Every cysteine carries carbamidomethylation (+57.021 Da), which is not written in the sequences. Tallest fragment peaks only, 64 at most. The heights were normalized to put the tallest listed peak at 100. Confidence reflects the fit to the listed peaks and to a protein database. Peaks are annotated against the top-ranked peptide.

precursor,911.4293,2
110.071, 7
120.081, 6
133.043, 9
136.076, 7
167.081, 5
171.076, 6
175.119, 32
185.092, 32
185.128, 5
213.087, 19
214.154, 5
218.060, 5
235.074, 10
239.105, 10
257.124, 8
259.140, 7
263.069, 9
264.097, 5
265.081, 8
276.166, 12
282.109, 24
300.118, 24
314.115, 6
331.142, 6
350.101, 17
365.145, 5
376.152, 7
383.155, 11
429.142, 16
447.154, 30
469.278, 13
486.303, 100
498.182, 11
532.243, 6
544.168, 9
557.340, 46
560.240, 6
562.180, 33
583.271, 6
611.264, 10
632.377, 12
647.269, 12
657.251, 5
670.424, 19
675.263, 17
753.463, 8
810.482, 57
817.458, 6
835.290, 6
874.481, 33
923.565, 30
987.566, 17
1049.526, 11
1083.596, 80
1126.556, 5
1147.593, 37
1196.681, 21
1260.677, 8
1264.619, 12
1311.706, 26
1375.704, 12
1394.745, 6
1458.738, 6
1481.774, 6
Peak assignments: y1 (175.119), y2 (276.166), y4 (486.303), y5 (557.340), y6 (670.424), y7 (817.458), y8 (874.481), y9 (987.566), y10 (1147.593), y11 (1260.677), y12 (1375.704), b2 (213.087), b3 (300.118), b4 (447.154), b5 (562.180), b6 (675.263), b7 (835.290), y2-NH3 (259.140), y4-NH3 (469.278), y7-CH4SO (753.463), y8-CH4SO (810.482), y9-CH4SO (923.565), y10-CH4SO (1083.596), y11-CH4SO (1196.681), y12-CH4SO (1311.706), y13-CH4SO (1458.738), b3-H2O (282.109), b4-CH4SO (383.155), b4-H2O (429.142), b5-CH4SO (498.182), b5-H2O (544.168), b6-CH4SO (611.264), b6-H2O (657.251), a2 (185.092), a6 (647.269), int. IA (185.128), int. SM[+15.9949] (235.074), int. M[+15.9949]D (263.069), int. CLG (331.142), int. SM[+15.9949]D (350.101), int. M[+15.9949]DI (376.152), int. PSM[+15.9949]DI (560.240), C(cam) immonium (133.043)
First choice: DPSM[+15.9949]DICLGM[+15.9949]IAPLTR
Chance of being right: 99%
Runners-up: none in contention
Calculated monoisotopic mass: 1820.8471 Da | Intensity explained: 86% | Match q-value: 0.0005 | Neutral mass: 1820.844 Da

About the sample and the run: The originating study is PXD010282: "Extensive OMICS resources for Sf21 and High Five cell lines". Species in the dataset: Spodoptera frugiperda and Trichoplusia ni. Recorded for this sample: strain: Sf21; material: cells; extract: tryptic peptides, high pH reversed-phase prefractionated; method: MaxQuant Andromeda peak list, HCD FTMS. Enzyme: trypsin. Note that fragments of known charge are reported as if singly charged.